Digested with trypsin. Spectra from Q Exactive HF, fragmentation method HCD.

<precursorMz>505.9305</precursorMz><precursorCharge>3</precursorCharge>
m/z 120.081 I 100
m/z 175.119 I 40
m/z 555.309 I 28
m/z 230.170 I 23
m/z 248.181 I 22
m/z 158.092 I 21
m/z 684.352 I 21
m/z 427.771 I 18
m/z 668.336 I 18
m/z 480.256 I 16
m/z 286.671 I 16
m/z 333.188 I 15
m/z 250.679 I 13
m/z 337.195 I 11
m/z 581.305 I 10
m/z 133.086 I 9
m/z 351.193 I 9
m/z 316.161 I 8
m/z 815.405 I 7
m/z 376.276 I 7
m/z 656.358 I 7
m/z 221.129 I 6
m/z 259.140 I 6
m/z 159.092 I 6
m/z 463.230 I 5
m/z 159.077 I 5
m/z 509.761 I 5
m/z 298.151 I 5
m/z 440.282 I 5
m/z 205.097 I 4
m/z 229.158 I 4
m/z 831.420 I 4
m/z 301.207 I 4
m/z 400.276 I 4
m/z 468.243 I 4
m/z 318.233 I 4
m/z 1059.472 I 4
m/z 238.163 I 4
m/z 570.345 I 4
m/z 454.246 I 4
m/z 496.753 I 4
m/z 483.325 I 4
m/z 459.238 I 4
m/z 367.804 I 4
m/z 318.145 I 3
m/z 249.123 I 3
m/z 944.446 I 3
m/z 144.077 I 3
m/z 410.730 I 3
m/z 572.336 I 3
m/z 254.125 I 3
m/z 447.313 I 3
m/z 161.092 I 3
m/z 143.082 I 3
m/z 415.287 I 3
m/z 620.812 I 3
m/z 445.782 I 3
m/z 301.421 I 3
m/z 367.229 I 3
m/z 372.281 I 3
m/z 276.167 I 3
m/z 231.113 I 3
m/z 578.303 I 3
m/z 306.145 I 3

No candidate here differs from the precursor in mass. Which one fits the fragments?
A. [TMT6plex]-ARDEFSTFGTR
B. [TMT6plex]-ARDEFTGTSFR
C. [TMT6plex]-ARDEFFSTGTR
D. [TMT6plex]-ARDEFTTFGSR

Choose A, [TMT6plex]-ARDEFSTFGTR. Ion matches (b and y): 16 for A, 10 for B, 13 for C and 10 for D.

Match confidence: secure
Annotation:
y1 175.119
y2 276.167
y3 333.188
y4 480.256
y5 581.305
y6 668.336
y7 815.405
y8 944.446
y9 1059.472
b1 301.207
b2(2+) 229.158
b3 572.336
b3(2+) 286.671
b4(2+) 351.193
b6(2+) 468.243
b9(2+) 620.812
y1-17 158.092
y2-17 259.140
y3-17 316.161
y4-17 463.230
b2-17 440.282
b3-17 555.309
b4-17 684.352
b5-17 831.420
b6-18(2+) 459.238
b7-18(2+) 509.761
internal GT 159.077
internal FG 205.097
internal TF-28 221.129
internal TF-18 231.113
internal TF 249.123
internal TFG 306.145
imm. F 120.081
intact tag 230.170